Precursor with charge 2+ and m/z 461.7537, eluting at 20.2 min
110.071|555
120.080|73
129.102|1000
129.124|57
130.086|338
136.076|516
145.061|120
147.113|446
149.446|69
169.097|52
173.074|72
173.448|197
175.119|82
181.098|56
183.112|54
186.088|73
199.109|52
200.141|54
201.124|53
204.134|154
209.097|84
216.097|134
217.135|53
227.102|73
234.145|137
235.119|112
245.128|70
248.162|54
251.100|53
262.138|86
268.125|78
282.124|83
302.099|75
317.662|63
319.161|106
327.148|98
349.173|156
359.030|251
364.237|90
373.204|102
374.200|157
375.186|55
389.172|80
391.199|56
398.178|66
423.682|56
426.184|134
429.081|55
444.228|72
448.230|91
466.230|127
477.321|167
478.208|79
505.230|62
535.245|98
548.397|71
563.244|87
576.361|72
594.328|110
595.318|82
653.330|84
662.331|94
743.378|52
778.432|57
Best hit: SGAIKFN[+0.9840]GK
Match probability: 99%
Formula: C41H67N11O13; Calculated mass: 921.4920 Da; Share of listed intensity explained: 33%; Protein: ABC transporter, ATP-binding protein (oppD2, D5RBV0); Residues: 69-77; Taxon: Fusobacterium nucleatum; Residues the ladder does not order: S1-G2
Peaks accounted for:
147.11: y1 +K
204.13: y2 +G
319.16: y3 +N[+0.9840]
466.23: y4 +F
594.33: y5 +K
145.06: b2 +SG
216.10: b3 +A
129.10: y1-H2O
130.09: y1-NH3
391.20: int KFN[+0.9840]
120.08: imm F

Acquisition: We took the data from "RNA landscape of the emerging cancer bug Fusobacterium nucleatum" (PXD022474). Sampled organism(s): Fusobacterium nucleatum subsp. nucleatum ATCC 23726. Sample details: strain: ATCC 23726. Cleavage enzyme: trypsin. Fragmentation by HCD; spectra measured on Orbitrap Fusion.